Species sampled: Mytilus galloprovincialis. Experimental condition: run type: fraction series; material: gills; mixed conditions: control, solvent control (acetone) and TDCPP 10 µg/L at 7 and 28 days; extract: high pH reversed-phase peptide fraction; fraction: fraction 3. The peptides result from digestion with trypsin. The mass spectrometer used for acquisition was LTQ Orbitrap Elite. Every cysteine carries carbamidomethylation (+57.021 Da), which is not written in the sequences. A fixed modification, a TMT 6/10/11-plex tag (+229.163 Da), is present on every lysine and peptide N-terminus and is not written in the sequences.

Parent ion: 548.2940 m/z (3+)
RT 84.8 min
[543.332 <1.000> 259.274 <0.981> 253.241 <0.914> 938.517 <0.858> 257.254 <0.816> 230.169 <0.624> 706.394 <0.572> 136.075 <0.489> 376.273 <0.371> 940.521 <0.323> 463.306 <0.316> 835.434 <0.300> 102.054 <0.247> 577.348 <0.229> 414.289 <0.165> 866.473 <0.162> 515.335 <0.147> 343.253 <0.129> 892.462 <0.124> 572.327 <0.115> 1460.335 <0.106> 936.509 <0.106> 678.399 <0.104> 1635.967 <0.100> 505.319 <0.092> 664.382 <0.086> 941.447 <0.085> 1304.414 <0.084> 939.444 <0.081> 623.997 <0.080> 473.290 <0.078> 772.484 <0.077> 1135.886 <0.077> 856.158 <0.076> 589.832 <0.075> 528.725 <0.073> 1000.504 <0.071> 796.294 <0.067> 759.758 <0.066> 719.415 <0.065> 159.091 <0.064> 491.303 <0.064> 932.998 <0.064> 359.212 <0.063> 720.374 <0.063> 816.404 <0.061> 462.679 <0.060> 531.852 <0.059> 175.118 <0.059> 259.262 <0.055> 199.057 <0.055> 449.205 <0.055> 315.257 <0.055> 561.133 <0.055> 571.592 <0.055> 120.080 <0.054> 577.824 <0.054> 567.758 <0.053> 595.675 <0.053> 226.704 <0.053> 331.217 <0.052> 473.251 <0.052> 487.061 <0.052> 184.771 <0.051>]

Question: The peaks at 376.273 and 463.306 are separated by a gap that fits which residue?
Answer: The gap comes to 87.033. The residue that fits is serine (S), residue mass 87.032.

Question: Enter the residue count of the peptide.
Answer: 11 amino acid residues.

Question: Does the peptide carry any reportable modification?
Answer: No, none.

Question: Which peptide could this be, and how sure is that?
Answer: {"LAEYEGSSNSK": 0.99}

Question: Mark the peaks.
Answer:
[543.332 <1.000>[b3] 259.274 <0.981>[unassigned] 253.241 <0.914>[unassigned] 938.517 <0.858>[unassigned] 257.254 <0.816>[unassigned] 230.169 <0.624>[tag ion] 706.394 <0.572>[b4] 136.075 <0.489>[immonium Y] 376.273 <0.371>[y1] 940.521 <0.323>[unassigned] 463.306 <0.316>[y2] 835.434 <0.300>[b5] 102.054 <0.247>[immonium E] 577.348 <0.229>[y3] 414.289 <0.165>[b2] 866.473 <0.162>[unassigned] 515.335 <0.147>[a3] 343.253 <0.129>[b1] 892.462 <0.124>[b6] 572.327 <0.115>[unassigned] 1460.335 <0.106>[unassigned] 936.509 <0.106>[unassigned] 678.399 <0.104>[a4] 1635.967 <0.100>[unassigned] 505.319 <0.092>[unassigned] 664.382 <0.086>[y4] 941.447 <0.085>[unassigned] 1304.414 <0.084>[unassigned] 939.444 <0.081>[unassigned] 623.997 <0.080>[unassigned] 473.290 <0.078>[unassigned] 772.484 <0.077>[unassigned] 1135.886 <0.077>[unassigned] 856.158 <0.076>[unassigned] 589.832 <0.075>[unassigned] 528.725 <0.073>[unassigned] 1000.504 <0.071>[unassigned] 796.294 <0.067>[unassigned] 759.758 <0.066>[unassigned] 719.415 <0.065>[unassigned] 159.091 <0.064>[unassigned] 491.303 <0.064>[unassigned] 932.998 <0.064>[unassigned] 359.212 <0.063>[unassigned] 720.374 <0.063>[unassigned] 816.404 <0.061>[unassigned] 462.679 <0.060>[unassigned] 531.852 <0.059>[unassigned] 175.118 <0.059>[unassigned] 259.262 <0.055>[unassigned] 199.057 <0.055>[unassigned] 449.205 <0.055>[unassigned] 315.257 <0.055>[a1] 561.133 <0.055>[unassigned] 571.592 <0.055>[unassigned] 120.080 <0.054>[unassigned] 577.824 <0.054>[unassigned] 567.758 <0.053>[unassigned] 595.675 <0.053>[unassigned] 226.704 <0.053>[unassigned] 331.217 <0.052>[unassigned] 473.251 <0.052>[unassigned] 487.061 <0.052>[unassigned] 184.771 <0.051>[unassigned]]